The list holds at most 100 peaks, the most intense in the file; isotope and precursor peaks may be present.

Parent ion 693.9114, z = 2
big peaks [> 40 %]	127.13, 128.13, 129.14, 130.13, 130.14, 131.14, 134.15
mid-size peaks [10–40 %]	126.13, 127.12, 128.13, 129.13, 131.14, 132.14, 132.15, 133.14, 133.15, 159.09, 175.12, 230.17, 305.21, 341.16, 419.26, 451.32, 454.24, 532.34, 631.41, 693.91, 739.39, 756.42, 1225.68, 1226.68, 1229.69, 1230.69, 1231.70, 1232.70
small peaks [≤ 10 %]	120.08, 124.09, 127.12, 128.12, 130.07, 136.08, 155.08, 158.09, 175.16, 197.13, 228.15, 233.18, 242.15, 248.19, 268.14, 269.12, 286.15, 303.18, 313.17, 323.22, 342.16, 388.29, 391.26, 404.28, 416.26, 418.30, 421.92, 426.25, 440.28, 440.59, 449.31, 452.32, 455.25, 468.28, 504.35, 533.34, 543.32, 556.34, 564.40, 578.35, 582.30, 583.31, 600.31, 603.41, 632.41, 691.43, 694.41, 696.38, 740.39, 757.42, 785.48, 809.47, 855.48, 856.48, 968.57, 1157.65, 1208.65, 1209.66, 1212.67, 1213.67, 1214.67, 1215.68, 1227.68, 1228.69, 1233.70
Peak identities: reporter ion (130.13) | reporter ion (134.15) | reporter ion (131.14) | reporter ion (129.14) | reporter ion (128.13) | reporter ion (127.13) | reporter ion (130.14) | reporter ion (126.13) | reporter ion (128.13) | reporter ion (133.15) | reporter ion (133.14) | reporter ion (132.14) | b1 (419.26) | b2 (532.34) | b3 (631.41) | reporter ion (131.14) | reporter ion (132.15) | reporter ion (129.13) | y6 (756.42) | y1 (175.12) | int PGW (341.16) | W immonium (159.09) | reporter ion (127.12) | intact tag (305.21) | y6-NH3 (739.39) | prec 2+ (693.91) | int PGWL (454.24) | a2 (504.35) | prec 2+ 13C (694.41) | int PGWLQ (582.30) | y7 (855.48) | y6 13C (757.42) | y8 (968.57) | y6-NH3 13C (740.39) | reporter ion (127.12) | a3 (603.41) | b3 13C (632.41) | b5 (785.48) | y2 (303.18) | int PGW 13C (342.16) | int PGWL 13C (455.25) | y2-NH3 (286.15) | y1-NH3 (158.09) | y7 13C (856.48) | y3 (416.26) | a1 (391.26) | b2 13C (533.34)
Likeliest peptide: [TMTpro]-NIVPGWLQR
Est. probability: 99%
PTMs: a TMTpro tag on the N-terminus
Cleavages seen: 7 of 8
Observed mass: 1385.808 Da

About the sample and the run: Biological source: Rattus norvegicus. The sample: material: whole brain. Digest: trypsin. Tandem mass spectra were obtained on Orbitrap Fusion by means of HCD fragmentation.